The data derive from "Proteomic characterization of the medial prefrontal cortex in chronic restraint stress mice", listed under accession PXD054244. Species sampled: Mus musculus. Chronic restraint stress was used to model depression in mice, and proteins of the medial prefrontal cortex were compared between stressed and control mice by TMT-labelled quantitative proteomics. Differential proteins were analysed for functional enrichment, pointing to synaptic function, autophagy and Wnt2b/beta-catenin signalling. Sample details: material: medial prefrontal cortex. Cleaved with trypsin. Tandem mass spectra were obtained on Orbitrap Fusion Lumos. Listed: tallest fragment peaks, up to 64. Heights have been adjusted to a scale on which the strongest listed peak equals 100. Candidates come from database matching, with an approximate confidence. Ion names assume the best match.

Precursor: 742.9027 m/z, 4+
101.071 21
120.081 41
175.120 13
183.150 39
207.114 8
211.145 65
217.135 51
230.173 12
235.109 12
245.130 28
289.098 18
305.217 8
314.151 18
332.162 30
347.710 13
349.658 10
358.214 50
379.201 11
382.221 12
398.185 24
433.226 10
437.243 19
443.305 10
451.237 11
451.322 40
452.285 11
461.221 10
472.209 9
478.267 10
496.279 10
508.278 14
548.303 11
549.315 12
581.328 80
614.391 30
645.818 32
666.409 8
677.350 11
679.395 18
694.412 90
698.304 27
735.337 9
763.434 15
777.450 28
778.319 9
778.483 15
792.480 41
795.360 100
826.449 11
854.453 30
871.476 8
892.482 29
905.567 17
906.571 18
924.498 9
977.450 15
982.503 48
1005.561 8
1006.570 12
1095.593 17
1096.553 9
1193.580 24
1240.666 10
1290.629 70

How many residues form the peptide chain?
The peptide has 22 residues.

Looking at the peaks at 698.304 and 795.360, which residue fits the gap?
Subtraction gives 97.056, which matches the residue mass of proline (P) (97.053).

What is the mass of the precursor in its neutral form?
Applying (m/z − 1.00728) × 4 yields 2967.582 Da.

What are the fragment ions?
  175.120 y1 +R
  472.209 y3 +C(+57.02)H
  698.304 y5 +PE
  349.658 y5^2
  795.360 y6 +P
  398.185 y6^2
  1193.580 y10
  1290.629 y11 +P
  645.818 y11^2
  452.285 b1 +(+304.21)-F
  581.328 b2 +E
  694.412 b3 +L
  854.453 b4 +C(+57.02)
  982.503 b5 +Q
  1095.593 b6 +L
  666.409 a3
  826.449 a4
  183.150 int(LP-CO)
  211.145 int(LP)
  289.098 int(C(+57.02)Q)
  358.214 int(PLF)
  496.279 int(PPTTV)
  101.071 immonium Q
  120.081 immonium F
  305.217 cleaved tag

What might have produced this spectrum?
(+304.21)-FELC(+57.02)QLLPLFLPPTTVPPEC(+57.02)HR
Match confidence: 99%

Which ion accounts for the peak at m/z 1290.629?
m/z 1290.629 is assigned as y11, that is, the last 11 residues (PPTTVPPECHR), charge 1+.